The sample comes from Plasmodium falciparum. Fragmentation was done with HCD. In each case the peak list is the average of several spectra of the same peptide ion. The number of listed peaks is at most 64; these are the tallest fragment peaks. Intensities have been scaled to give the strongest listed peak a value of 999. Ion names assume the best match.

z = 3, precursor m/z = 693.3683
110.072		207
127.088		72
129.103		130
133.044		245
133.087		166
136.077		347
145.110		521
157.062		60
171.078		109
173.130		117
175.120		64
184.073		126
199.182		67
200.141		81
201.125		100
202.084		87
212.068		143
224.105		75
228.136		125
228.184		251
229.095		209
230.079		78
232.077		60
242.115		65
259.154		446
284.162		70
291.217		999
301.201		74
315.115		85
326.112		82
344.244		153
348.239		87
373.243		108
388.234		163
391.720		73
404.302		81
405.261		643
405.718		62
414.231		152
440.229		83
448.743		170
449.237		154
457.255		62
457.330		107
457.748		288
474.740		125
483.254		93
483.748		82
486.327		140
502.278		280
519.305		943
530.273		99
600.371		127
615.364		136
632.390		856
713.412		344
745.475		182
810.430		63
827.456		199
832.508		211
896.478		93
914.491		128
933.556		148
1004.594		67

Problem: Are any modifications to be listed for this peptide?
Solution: Yes. What should be reported: an iTRAQ 4-plex tag on the N-terminus, carbamidomethylation on C8 and an iTRAQ 4-plex tag on K16.

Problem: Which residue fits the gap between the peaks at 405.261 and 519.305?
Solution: The residue matching the gap of 114.044 is asparagine (N), residue mass 114.043.

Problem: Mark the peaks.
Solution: 133.044 is immonium C(cam), 145.110 is cleaved tag, 173.130 is internal SI-CO, 184.073 is internal NS-H2O, 200.141 is internal LN-CO, 201.125 is internal SI, 202.084 is internal NS, 228.136 is internal LN, 229.095 is internal NN, 232.077 is internal C[Carbamidomethyl]A, 259.154 is b1, 291.217 is y1, 344.244 is a2, 373.243 is y5 2+, 388.234 is y2-NH3, 405.261 is y2, 457.330 is a3, 502.278 is y3-NH3, 519.305 is y3, 615.364 is y4-NH3, 632.390 is y4, 713.412 is b5, 745.475 is y5, 810.430 is b6-NH3, 827.456 is b6, 832.508 is y6, 896.478 is b7-H2O, 914.491 is b7, 933.556 is y7, 1004.594 is y8

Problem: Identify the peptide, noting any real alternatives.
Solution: [iTRAQ4plex]-NILNNNSC[Carbamidomethyl]ATSIINNK[iTRAQ4plex] (0.99)